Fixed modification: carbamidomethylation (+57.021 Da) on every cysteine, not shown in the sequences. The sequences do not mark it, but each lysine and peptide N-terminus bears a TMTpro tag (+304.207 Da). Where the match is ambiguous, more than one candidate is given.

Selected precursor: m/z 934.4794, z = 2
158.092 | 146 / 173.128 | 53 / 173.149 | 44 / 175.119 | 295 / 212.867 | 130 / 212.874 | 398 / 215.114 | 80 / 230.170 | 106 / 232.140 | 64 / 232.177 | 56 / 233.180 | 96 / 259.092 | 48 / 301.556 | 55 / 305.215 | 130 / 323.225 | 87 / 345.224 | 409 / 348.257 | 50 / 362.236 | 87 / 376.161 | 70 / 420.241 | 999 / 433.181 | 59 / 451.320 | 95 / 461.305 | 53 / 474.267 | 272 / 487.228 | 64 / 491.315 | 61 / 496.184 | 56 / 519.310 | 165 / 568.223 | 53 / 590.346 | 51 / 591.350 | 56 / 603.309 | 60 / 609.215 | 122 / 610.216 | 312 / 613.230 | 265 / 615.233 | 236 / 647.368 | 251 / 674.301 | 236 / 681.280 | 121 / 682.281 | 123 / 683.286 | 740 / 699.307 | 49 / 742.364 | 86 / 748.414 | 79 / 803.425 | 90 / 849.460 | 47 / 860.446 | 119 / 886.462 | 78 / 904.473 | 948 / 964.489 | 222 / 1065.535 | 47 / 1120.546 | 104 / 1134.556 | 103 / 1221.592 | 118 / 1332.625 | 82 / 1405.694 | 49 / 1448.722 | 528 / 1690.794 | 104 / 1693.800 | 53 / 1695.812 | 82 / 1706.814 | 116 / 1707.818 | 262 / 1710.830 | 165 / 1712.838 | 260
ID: DVQTTDTSIEELGR
Confidence: 99%
Error: -2.8 ppm
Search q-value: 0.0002
Source protein: Stomatin-like protein 2, mitochondrial (Stoml2, Q4FZT0)
Protein positions: 336-349
Organism: Rattus norvegicus
Precursor neutral mass: 1866.944 Da
Matched peaks: y1-NH3 at 158.09, y1 at 175.12, y2-NH3 at 215.11, y2 at 232.14, EE internal at 259.09, tag ion at 305.22, y3 at 345.22, b1 at 420.24, y4 at 474.27, a2 at 491.32, b2 at 519.31, y5 at 603.31, b3 at 647.37, b4 at 748.41, y7 at 803.43, b5 at 849.46, y8-H2O at 886.46, y8 at 904.47, b6 at 964.49, b7 at 1065.54, y10 at 1120.55, b8-H2O at 1134.56, y11 at 1221.59, y12-NH3 at 1332.63, y13 at 1448.72

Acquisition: The origin of the sample is Rattus norvegicus. The sample: material: whole brain. Digestion enzyme: trypsin. Tandem mass spectra were obtained on Orbitrap Fusion by means of HCD fragmentation.